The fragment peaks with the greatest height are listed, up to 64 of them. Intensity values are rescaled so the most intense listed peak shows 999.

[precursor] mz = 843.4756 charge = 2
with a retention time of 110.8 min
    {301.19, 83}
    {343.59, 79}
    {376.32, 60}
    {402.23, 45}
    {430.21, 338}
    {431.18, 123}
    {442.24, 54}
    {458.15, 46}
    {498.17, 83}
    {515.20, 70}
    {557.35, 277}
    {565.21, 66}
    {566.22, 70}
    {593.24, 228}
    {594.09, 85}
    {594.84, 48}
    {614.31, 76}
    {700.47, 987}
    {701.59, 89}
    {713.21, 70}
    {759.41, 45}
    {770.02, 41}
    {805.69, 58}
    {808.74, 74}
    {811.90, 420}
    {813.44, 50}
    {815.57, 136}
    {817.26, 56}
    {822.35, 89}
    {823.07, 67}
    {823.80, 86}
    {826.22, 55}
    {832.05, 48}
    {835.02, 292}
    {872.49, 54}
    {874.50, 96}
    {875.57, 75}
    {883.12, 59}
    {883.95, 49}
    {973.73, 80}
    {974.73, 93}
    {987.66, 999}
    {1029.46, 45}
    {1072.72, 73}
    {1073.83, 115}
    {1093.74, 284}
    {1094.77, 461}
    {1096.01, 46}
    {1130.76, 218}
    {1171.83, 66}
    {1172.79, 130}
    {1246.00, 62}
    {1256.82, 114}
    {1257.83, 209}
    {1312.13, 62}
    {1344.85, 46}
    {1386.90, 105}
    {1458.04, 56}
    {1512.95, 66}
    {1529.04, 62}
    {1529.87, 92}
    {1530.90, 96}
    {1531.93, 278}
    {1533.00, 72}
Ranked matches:
1. (tmt)-AEYPLAVVVGPGER 0.99
Precursor mass error: +0.9 ppm | Intensity explained: 24% | Backbone bonds with an ion: 9 of 13 | Precursor neutral mass: 1684.937 Da
Ion assignments:
| m/z | ion |
|---|---|
| 301.19 | b1 |
| 402.23 | a2 |
| 430.21 | b2 |
| 431.18 | b2 M+1 |
| 442.24 | y9^2 |
| 458.15 | y4 |
| 498.17 | y5-NH3 |
| 515.20 | y5 |
| 565.21 | a3 |
| 593.24 | b3 |
| 594.09 | b3 M+1 |
| 614.31 | y6 |
| 713.21 | y7 |
| 874.50 | b6 |
| 973.73 | b7 |
| 1072.72 | b8 |
| 1093.74 | y11 |
| 1171.83 | b9 |
| 1256.82 | y12 |

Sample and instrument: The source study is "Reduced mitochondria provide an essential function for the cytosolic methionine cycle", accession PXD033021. Source organism: Paratrimastix pyriformis. Sample conditions: material: cells; tmt channels: differential centrifugation subcellular fractions (LOPIT). The proteins were cleaved with trypsin. Recorded with CID fragmentation (instrument: Orbitrap Fusion). Low-resolution MS/MS; allow 0.5 m/z on fragment masses.